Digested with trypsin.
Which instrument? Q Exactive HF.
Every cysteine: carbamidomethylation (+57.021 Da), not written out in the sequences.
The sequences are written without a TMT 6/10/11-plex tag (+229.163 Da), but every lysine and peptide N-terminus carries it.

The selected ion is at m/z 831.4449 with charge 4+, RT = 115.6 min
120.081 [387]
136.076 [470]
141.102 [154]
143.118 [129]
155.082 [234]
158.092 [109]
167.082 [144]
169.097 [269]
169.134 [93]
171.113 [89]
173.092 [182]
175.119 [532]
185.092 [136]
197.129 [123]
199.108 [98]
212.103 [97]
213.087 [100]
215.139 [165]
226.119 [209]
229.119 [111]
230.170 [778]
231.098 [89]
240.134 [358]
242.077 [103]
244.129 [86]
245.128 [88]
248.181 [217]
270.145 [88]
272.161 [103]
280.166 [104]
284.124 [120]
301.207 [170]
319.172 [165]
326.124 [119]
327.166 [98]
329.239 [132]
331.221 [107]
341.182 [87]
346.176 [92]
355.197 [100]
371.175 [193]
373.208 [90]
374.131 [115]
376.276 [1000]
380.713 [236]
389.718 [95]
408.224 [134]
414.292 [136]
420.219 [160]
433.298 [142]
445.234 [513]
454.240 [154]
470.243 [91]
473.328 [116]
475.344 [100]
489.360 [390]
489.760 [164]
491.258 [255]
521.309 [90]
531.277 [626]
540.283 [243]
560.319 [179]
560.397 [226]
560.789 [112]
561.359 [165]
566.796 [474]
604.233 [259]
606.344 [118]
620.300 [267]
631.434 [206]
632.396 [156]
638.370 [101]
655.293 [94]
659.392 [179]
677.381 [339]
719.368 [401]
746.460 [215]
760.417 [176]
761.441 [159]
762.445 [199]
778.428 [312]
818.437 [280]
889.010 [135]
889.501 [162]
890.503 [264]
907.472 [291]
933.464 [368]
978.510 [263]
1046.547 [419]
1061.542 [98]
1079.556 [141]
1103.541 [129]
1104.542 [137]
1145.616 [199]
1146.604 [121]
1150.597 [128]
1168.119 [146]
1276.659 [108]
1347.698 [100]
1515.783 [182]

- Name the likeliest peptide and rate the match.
  VYGGATEATAATLTGITPAAMVLDVVEATGSR (prob. 0.99)

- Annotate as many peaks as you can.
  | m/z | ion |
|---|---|
| 136.076 | imm. Y |
| 158.092 | y1-NH3 |
| 175.119 | y1 |
| 226.119 | internal ATA-H2O |
| 230.170 | intact tag |
| 240.134 | internal PAA |
| 244.129 | internal ATA |
| 270.145 | internal TPA |
| 272.161 | internal LTG |
| 319.172 | y3 |
| 329.239 | b1 |
| 341.182 | internal TPAA |
| 371.175 | internal PAAM |
| 373.208 | internal TLTG |
| 420.219 | y4 |
| 470.243 | internal PAAMV |
| 491.258 | y5 |
| 606.344 | b4 |
| 620.300 | y6 |
| 677.381 | b5 |
| 719.368 | y7 |
| 760.417 | b6-H2O |
| 778.428 | b6 |
| 818.437 | y8 |
| 907.472 | b7 |
| 933.464 | y9 |
| 978.510 | b8 |
| 1046.547 | y10 |
| 1061.542 | b9-H2O |
| 1079.556 | b9 |
| 1145.616 | y11 |
| 1150.597 | b10 |
| 1276.659 | y12 |
| 1347.698 | y13 |
| 1515.783 | y15 |

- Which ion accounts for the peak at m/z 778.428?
  m/z 778.428, ion b6, the first 6 residues (VYGGAT), charge 1+.

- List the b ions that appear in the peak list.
  b1, b4, b5, b6, b7, b8, b9 and b10.

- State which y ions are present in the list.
  y1, y3, y4, y5, y6, y7, y8, y9, y10, y11, y12, y13 and y15.